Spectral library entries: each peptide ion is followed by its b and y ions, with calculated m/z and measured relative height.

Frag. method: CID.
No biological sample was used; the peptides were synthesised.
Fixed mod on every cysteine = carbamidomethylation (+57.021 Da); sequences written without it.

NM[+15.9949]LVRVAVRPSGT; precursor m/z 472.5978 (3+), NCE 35
177.0870 1 y2
259.1401 1 y5^2
262.0856 22 b2
264.1190 1 y3
308.6743 2 y6^2
315.6732 12 b5^2
344.1928 2 y7^2
361.1718 8 y4
365.2074 11 b6^2
375.1697 10 b3
393.7271 2 y8^2
400.7260 18 b7^2
450.2602 6 b8^2
474.2381 1 b4
517.2729 8 y5
521.3118 40 y10^2
528.3108 7 b9^2
577.8538 100 y11^2
616.3413 41 y6
620.3531 4 b11^2
630.3392 4 b5
648.8639 15 b12^2
651.3715 15 y12^2
687.3784 10 y7
729.4076 2 b6
786.4468 4 y8
800.4447 2 b7
899.5131 1 b8
942.5479 1 y9

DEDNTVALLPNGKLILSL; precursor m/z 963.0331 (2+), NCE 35
332.2180 7 y3
360.1038 1 b3
445.3021 3 y4
474.1467 2 b4
534.3448 1 y10^2
558.3861 3 y5
575.1943 4 b5
626.4054 1 y12^2
674.2628 11 b6
684.3437 4 b13^2
686.4811 2 y6
726.4634 8 y14^2
740.8857 11 b14^2
743.5026 11 y7
745.2999 7 b7
783.4849 6 y15^2
797.4278 47 b15^2
853.9698 100 b16^2
857.5455 7 y8
858.3840 24 b8
897.4858 64 b17^2
905.5197 6 y17^2
954.5983 50 y9
971.4680 20 b9
1067.6823 54 y10
1068.5208 36 b10
1180.7664 16 y11
1182.5637 5 b11
1239.5852 2 b12
1251.8035 28 y12
1350.8719 6 y13
1367.6802 3 b13
1451.9196 1 y14
1480.7642 10 b14
1565.9625 1 y15
1593.8483 33 b15
1680.9895 1 y16
1706.9324 2 b16
1793.9644 1 b17

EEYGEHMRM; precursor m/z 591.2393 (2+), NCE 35
259.0925 10 b2
287.6331 7 y4^2
306.1594 21 y2
352.1544 1 y5^2
380.6651 13 y6^2
422.1558 1 b3
437.1999 35 y3
462.1967 100 y7^2
479.1772 1 b4
516.7138 61 b8^2
526.7180 13 y8^2
574.2589 62 y4
608.2198 2 b5
703.3015 10 y5
745.2787 10 b6
760.3229 39 y6
876.3193 7 b7
923.3862 29 y7
1032.4204 2 b8
1052.4288 1 y8

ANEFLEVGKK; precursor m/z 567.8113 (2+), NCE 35
186.0873 19 b2
275.2078 3 y2
315.1299 24 b3
332.2292 24 y3
337.2158 1 y6^2
410.7500 1 y7^2
431.2976 40 y4
462.1983 13 b4
475.2713 43 y8^2
494.7585 2 b9^2
532.2928 47 y9^2
560.3402 41 y5
575.2824 4 b5
673.4243 76 y6
704.3250 14 b6
803.3934 13 b7
820.4927 100 y7
860.4149 5 b8
949.5353 56 y8
988.5098 7 b9
1063.5782 1 y9

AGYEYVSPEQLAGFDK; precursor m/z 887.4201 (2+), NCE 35
262.1397 1 y2
292.1292 1 b3
409.2082 1 y3
421.1718 3 b4
466.2296 5 y4
537.2667 5 y5
584.2351 10 b5
650.3508 3 y6
677.3379 1 y12^2
683.3035 31 b6
770.3356 13 b7
778.4094 2 y7
823.3909 1 y14^2
851.9016 1 y15^2
867.3883 1 b8
907.4520 1 y8
996.4309 1 b9
1004.5048 42 y9
1091.5367 100 y10
1124.4895 2 b10
1190.6052 24 y11
1237.5735 4 b11
1308.6107 6 b12
1353.6685 11 y12
1365.6321 1 b13
1482.7111 1 y13
1512.7006 4 b14
1627.7275 1 b15
1645.7744 1 y14

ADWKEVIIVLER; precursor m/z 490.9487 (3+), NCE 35
175.1190 2 y1
187.0713 2 b2
251.1264 1 b4^2
258.6606 19 y4^2
304.1616 32 y2
315.2027 55 y5^2
315.6477 55 b5^2
365.1819 4 b6^2
371.7447 9 y6^2
373.1506 1 b3
417.2456 97 y3
421.2789 1 y7^2
421.7240 44 b7^2
478.2660 78 b8^2
485.8002 1 y8^2
501.2456 2 b4
516.3140 96 y4
527.8002 100 b9^2
549.8477 2 y9^2
584.3422 39 b10^2
629.3981 50 y5
630.2882 15 b5
642.8873 9 y10^2
648.8635 4 b11^2
700.4008 1 y11^2
729.3566 25 b6
742.4822 2 y6
841.5505 1 y7
842.4407 62 b7
955.5247 26 b8
970.5931 1 y8
1054.5931 4 b9
1167.6772 1 b10

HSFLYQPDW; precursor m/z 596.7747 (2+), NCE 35
205.0972 4 y1
225.0982 1 b2
243.1290 1 b4^2
320.1241 3 y2
372.1666 1 b3
388.6899 1 b6^2
417.1768 87 y3
437.2163 1 b7^2
485.2507 6 b4
494.7298 9 b8^2
545.2354 14 y4
648.3140 16 b5
708.2988 3 y5
776.3726 100 b6
821.3828 1 y6
873.4254 1 b7
968.4512 1 y7
988.4523 12 b8
1055.4833 1 y8

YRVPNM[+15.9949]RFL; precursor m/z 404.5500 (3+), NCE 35
132.1019 16 y1
160.5895 1 b2^2
210.1237 2 b3^2
258.6501 6 b4^2
279.1703 17 y2
291.6570 16 y4^2
315.6715 62 b5^2
320.1717 29 b2
348.6785 4 y5^2
397.2049 92 y6^2
419.2401 90 b3
435.2714 50 y3
446.7391 37 y7^2
467.2398 39 b7^2
516.2929 10 b4
524.7897 18 y8^2
540.7740 100 b8^2
582.3068 60 y4
630.3358 13 b5
696.3497 11 y5
777.3712 1 b6
793.4025 1 y6

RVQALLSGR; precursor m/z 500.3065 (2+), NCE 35
175.1190 24 y1
228.1399 5 b4^2
232.1404 6 y2
256.1768 5 b2
273.1739 1 y5^2
308.6925 1 y6^2
319.1725 11 y3
341.2239 1 b6^2
372.7218 2 y7^2
384.2354 14 b3
422.2560 1 y8^2
432.2565 16 y4
455.2725 22 b4
545.3406 16 y5
568.3566 60 b5
616.3777 31 y6
681.4406 100 b6
744.4363 56 y7
768.4727 43 b7
825.4941 60 b8
843.5047 97 y8

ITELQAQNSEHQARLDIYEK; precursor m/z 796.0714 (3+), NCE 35
276.1554 3 y2
334.1685 1 y5^2
344.1816 12 b3
439.2187 11 y3
457.2657 10 b4
504.2797 8 y8^2
552.3028 26 y4
568.3090 13 y9^2
585.3243 7 b5
626.3018 4 b11^2
636.8384 13 y10^2
656.3614 7 b6
667.3297 11 y5
690.3311 41 b12^2
701.3597 8 y11^2
725.8497 5 b13^2
744.8757 18 y12^2
780.4138 14 y6
784.4199 35 b7
860.4423 5 b15^2
865.9265 31 y14^2
901.4450 100 y15^2
917.9557 17 b16^2
936.5149 2 y7
965.4743 95 y16^2
974.4978 15 b17^2
985.4949 5 b9
1007.5520 8 y8
1022.0164 35 y17^2
1056.0294 11 b18^2
1086.5376 67 y18^2
1114.5375 1 b10
1135.6106 2 y9
1137.0615 12 y19^2
1251.5964 6 b11
1272.6696 9 y10
1379.6550 3 b12
1401.7122 1 y11

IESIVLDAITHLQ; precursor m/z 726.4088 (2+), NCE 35
243.1339 15 b2
260.1605 23 y2
330.1660 8 b3
397.2194 38 y3
399.2112 1 y7^2
443.2500 6 b4
498.2671 56 y4
505.2875 1 y9^2
542.3184 28 b5
561.8295 1 y10^2
596.8323 19 b11^2
605.3455 4 y11^2
611.3511 52 y5
653.3743 38 b12^2
655.4025 20 b6
669.8668 3 y12^2
682.3882 39 y6
770.4294 14 b7
797.4152 81 y7
841.4666 19 b8
910.4993 92 y8
954.5506 24 b9
1009.5677 64 y9
1055.5983 21 b10
1122.6517 11 y10
1192.6572 62 b11
1209.6837 35 y11
1305.7413 100 b12
1338.7263 1 y12

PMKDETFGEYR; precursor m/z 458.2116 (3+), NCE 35
175.1190 3 y1
179.1014 1 b3^2
229.1005 5 b2
234.1161 1 y3^2
236.6149 1 b4^2
262.6268 2 y4^2
301.1361 3 b5^2
336.1610 23 y5^2
338.1823 48 y2
351.6600 14 b6^2
357.1955 3 b3
386.6848 3 y6^2
425.1942 28 b7^2
451.2061 1 y7^2
467.2249 12 y3
472.2224 5 b4
508.7196 1 y8^2
518.2262 21 b9^2
524.2463 100 y4
572.7671 14 y9^2
599.7579 1 b10^2
601.2650 10 b5
638.2874 40 y10^2
671.3148 32 y5
702.3127 10 b6
772.3624 3 y6
849.3811 2 b7
901.4050 1 y7
906.4026 1 b8
1016.4319 2 y8
1035.4452 1 b9
1144.5270 1 y9

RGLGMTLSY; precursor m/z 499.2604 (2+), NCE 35
182.0812 45 y1
214.1299 1 b2
258.1416 1 b5^2
269.1132 65 y2
308.6654 1 b6^2
327.2139 2 b3
365.2074 6 b7^2
382.1973 9 y3
384.2354 1 b4
408.7234 41 b8^2
483.2449 17 y4
515.2759 22 b5
614.2854 1 y5
616.3235 14 b6
671.3069 2 y6
729.4076 100 b7
784.3909 1 y7
816.4396 92 b8
841.4124 1 y8

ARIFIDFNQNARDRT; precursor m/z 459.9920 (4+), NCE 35
171.1184 1 b3^2
183.1031 1 y4^3
206.7821 1 y5^3
228.1455 3 b2
244.6526 3 b4^2
244.7964 2 y6^3
274.1510 1 y4^2
276.1666 6 y2
287.4826 47 y7^3
301.1947 22 b5^2
325.4969 4 y8^3
341.2296 17 b3
366.6910 9 y6^2
374.5197 40 y9^3
391.1936 3 y3
412.8621 43 y10^3
430.7203 52 y7^2
432.2423 23 b7^2
450.5567 27 y11^3
482.9249 1 b12^3
487.7418 100 y8^2
488.2980 100 b4
489.2638 18 b8^2
521.2672 1 b13^3
547.2947 2 y4
553.2931 9 b9^2
561.2759 83 y9^2
589.3079 1 y14^3
601.3820 21 b5
618.7894 61 y10^2
675.3315 3 y11^2
716.4090 13 b6
732.3748 1 y6
781.3972 1 b13^2
805.4077 1 y13^2
863.4774 1 b7
883.4583 1 y14^2